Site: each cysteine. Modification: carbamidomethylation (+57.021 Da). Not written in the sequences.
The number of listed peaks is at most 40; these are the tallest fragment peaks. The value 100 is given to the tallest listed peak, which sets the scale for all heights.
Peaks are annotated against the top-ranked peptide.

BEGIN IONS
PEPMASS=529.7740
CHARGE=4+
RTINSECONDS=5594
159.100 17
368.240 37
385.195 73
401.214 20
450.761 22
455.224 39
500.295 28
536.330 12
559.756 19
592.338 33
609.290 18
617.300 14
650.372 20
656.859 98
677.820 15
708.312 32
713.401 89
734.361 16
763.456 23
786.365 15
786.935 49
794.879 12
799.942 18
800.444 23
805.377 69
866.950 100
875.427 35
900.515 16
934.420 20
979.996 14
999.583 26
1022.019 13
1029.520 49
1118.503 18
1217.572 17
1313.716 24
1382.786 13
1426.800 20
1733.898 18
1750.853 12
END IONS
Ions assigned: 159.100 z1+, 368.240 c3+, 385.195 z3+, 401.214 y3+, 450.761 c8++, 500.295 c9++, 536.330 c5+, 559.756 z9++, 592.338 c11++, 609.290 z10++, 650.372 c6+, 656.859 c12++, 677.820 z11++, 708.312 y5+, 713.401 c13++, 734.361 z12++, 763.456 c7+, 786.935 c14++, 805.377 z6+, 866.950 c15++, 875.427 z15++, 900.515 c8+, 934.420 z7+, 979.996 c17++, 999.583 c9+, 1118.503 z9+, 1217.572 z10+, 1750.853 z15+H+
Peptide call: RPPAPNLHVSPELFCEPR
Conf.: 99%
Formula: C94H146N28O26S | Error: -0.7 ppm | Explained intensity: 79% | Backbone bonds with an ion: 12 of 17 | Protein match: Adhesion G protein-coupled receptor L1 (Adgrl1, Q80TR1) | Taxon: Mus musculus | Precursor neutral mass: 2115.067 Da

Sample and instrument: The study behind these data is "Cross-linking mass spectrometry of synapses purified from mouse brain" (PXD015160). Sample organism: Mus musculus. The sample: material: hippocampal synaptosomes; treatment: DSSO cross-linking. The digesting enzyme was trypsin. Fragmentation by ETD; spectra measured on LTQ Orbitrap.